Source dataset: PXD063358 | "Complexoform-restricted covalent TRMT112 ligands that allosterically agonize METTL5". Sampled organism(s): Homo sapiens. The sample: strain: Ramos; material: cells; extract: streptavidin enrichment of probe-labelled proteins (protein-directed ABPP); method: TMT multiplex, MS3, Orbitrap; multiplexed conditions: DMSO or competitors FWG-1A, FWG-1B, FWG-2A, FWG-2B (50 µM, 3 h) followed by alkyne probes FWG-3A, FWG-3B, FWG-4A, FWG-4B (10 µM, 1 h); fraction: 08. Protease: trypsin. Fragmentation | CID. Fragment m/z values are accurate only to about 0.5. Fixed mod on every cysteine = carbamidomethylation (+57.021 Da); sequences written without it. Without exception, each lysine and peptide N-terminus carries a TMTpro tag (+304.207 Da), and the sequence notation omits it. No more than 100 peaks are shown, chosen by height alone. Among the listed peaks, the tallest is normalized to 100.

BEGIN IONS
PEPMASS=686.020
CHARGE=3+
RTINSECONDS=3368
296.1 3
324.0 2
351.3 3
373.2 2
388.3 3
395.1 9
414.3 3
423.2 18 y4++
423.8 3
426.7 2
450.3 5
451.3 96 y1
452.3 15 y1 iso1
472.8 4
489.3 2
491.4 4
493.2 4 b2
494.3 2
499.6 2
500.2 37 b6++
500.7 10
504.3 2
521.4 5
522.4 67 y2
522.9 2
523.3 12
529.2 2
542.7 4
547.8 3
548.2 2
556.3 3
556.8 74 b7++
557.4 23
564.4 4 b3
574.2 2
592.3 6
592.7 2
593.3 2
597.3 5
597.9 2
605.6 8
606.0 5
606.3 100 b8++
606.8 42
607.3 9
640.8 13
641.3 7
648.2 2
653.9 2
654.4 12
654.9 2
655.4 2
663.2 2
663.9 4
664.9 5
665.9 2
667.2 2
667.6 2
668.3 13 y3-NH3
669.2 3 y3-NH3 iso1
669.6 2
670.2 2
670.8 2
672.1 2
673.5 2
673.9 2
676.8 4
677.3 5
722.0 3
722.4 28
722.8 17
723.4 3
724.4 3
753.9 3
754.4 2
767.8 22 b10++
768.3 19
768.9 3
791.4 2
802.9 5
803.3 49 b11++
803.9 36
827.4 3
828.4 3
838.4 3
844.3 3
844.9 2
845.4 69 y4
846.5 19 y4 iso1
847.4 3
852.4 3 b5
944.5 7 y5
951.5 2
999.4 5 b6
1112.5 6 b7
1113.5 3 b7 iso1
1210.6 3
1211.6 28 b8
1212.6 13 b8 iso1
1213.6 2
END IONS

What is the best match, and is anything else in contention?
STACQM[Oxidation]LVCYAK (0.99)